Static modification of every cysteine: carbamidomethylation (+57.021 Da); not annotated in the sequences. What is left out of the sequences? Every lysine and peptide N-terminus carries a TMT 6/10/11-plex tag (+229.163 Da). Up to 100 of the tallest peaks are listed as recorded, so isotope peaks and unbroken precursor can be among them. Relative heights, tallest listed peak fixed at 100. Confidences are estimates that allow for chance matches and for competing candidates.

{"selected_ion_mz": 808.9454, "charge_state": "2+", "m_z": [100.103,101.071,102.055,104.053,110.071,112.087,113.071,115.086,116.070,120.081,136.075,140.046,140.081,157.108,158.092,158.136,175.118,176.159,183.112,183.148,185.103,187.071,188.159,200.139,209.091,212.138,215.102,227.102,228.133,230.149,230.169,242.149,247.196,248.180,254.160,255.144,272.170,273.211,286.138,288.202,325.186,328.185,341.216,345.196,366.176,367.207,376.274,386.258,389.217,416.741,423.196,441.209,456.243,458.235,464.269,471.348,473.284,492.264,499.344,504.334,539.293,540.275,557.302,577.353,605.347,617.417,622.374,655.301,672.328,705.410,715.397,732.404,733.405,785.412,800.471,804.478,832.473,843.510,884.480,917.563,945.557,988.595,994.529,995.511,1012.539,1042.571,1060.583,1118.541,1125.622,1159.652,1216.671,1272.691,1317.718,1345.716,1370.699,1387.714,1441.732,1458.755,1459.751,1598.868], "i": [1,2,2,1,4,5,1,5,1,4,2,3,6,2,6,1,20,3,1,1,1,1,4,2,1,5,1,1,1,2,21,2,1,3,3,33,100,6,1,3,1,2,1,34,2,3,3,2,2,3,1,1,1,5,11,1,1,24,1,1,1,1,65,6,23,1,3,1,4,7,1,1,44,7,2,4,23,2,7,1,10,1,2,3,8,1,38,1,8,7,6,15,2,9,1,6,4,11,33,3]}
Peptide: DFLQVLDVGEPR
Probability correct: 99%
Mods: only the fixed ones; Precursor mass error: -0.6 ppm; Matched intensity: 81%; Protein: Lariat debranching enzyme C-terminal domain-containing protein (NEMVEDRAFT_v1g12306, A7SUW5); Taxon: Nematostella vectensis; Residues whose order the peaks leave open: none
Fragment ions: 272.17 -> y2; 557.30 -> y5; 733.41 -> b4; 1060.58 -> b7; 345.20 -> b1; 255.14 -> y2-NH3; 492.26 -> b2; 832.47 -> b5; 605.35 -> b3; 230.17 -> whole tag; 175.12 -> y1; 1272.69 -> y11; 464.27 -> a2; 945.56 -> b6; 1345.72 -> b10; 1125.62 -> y10; 1012.54 -> y9; 884.48 -> y8; 785.41 -> y7; 705.41 -> a4; 1159.65 -> b8; 577.35 -> a3; 158.09 -> y1-NH3; 1216.67 -> b9; 112.09 -> Imm-R-NH3; 458.24 -> y4; 672.33 -> y6; 120.08 -> Imm-F; 804.48 -> a5; 995.51 -> y9-NH3; 254.16 -> y2-H2O; 328.19 -> internal-VLD; 101.07 -> Imm-Q; 1317.72 -> a10; 102.06 -> Imm-E; 389.22 -> internal-FLQ; 157.11 -> y1-H2O; 200.14 -> internal-QV-CO; 994.53 -> y9-H2O; 242.15 -> internal-LQ; 228.13 -> internal-QV; 540.28 -> y5-NH3; 227.10 -> internal-EP; 655.30 -> y6-NH3; 341.22 -> internal-LQV; 456.24 -> internal-QVLD; 215.10 -> internal-DV; 209.09 -> internal-EP-H2O; 917.56 -> a6; 539.29 -> y5-H2O; 1042.57 -> b7-H2O; 286.14 -> internal-VGE; 441.21 -> y4-NH3; 187.07 -> internal-GE; 715.40 -> b4-H2O

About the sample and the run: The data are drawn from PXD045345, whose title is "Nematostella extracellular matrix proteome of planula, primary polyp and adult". Organism(s): Nematostella vectensis. Sample conditions: material: decellularized mesoglea (extracellular matrix). Proteins were proteolysed with trypsin. What were the spectra measured on? Q Exactive.